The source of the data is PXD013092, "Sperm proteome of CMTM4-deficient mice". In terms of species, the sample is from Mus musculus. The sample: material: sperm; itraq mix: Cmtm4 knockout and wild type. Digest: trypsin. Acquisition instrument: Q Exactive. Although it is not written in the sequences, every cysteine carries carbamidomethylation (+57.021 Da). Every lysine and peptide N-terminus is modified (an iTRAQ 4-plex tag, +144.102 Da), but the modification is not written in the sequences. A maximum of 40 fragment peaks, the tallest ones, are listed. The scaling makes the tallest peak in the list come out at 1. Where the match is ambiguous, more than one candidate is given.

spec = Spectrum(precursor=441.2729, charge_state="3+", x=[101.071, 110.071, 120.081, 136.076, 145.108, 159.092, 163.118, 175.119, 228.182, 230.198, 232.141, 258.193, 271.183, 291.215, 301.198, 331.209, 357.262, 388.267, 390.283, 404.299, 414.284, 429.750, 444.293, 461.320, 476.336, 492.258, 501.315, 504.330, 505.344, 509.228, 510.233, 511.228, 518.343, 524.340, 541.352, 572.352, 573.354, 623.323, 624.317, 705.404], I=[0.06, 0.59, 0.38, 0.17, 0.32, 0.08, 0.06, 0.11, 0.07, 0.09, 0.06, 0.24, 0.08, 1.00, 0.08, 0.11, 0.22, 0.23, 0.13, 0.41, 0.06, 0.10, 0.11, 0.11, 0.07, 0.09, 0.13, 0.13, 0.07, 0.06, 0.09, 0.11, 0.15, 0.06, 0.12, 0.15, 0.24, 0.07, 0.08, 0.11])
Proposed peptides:
1. LVFSNVNLK [0.99]
Formula: C56[13C]6H104N14[15N]2O15; Calculated mass: 1320.8009 Da; Mass error: -3.0 ppm; Matched intensity: 53%; Protein: DNA damage-binding protein 1 (Ddb1, Q3U1J4); Order taken from the database: S4-N5
Ion assignments: y1 at 291.22 | y2 at 404.30 | imm(F) at 120.08 | cleaved tag at 145.11 | b4-H2O at 573.35 | b1 at 258.19 | b2 at 357.26 | y3 at 518.34 | y3-NH3 at 501.32 | b3 at 504.33 | b5 at 705.40 | a1 at 230.20 | a3 at 476.34